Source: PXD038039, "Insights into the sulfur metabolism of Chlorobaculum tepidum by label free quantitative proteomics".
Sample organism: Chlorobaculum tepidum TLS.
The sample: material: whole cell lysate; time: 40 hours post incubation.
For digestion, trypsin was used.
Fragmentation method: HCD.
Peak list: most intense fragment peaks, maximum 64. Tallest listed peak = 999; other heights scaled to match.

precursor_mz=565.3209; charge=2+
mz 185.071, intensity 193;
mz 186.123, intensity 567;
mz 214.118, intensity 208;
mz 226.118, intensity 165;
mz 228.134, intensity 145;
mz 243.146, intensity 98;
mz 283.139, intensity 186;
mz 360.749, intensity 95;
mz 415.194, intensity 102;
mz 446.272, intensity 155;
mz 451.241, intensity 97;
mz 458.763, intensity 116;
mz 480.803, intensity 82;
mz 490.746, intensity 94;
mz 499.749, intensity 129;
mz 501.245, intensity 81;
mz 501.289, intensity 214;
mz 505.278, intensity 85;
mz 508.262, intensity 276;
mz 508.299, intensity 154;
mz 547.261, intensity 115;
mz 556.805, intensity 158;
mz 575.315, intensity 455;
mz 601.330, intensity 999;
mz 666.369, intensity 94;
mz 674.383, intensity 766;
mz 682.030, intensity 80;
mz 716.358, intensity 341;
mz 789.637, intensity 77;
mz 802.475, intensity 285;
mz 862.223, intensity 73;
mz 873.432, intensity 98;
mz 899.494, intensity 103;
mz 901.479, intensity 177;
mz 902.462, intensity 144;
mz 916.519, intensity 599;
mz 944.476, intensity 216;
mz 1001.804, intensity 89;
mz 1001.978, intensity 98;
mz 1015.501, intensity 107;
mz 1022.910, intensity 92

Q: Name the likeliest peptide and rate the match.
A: NVNKVETAVR (almost certain)

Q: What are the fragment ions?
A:
m/z 674.383: y6
m/z 916.519: y8
m/z 186.123: a2
m/z 575.315: y5
m/z 802.475: y7
m/z 214.118: b2
m/z 556.805: prec-NH3++
m/z 446.272: y4
m/z 508.299: y9++
m/z 458.763: y8++
m/z 899.494: y8-NH3
m/z 243.146: internal-NK

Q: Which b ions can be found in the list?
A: b2.

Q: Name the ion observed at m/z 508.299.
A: That peak, m/z 508.299, is y9++: the last 9 residues (VNKVETAVR), charge 2+.

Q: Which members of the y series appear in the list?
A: y4, y5, y6, y7, y8 and y9.

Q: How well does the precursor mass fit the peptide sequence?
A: We calculate m/z 565.3198, so the error is +1.9 ppm.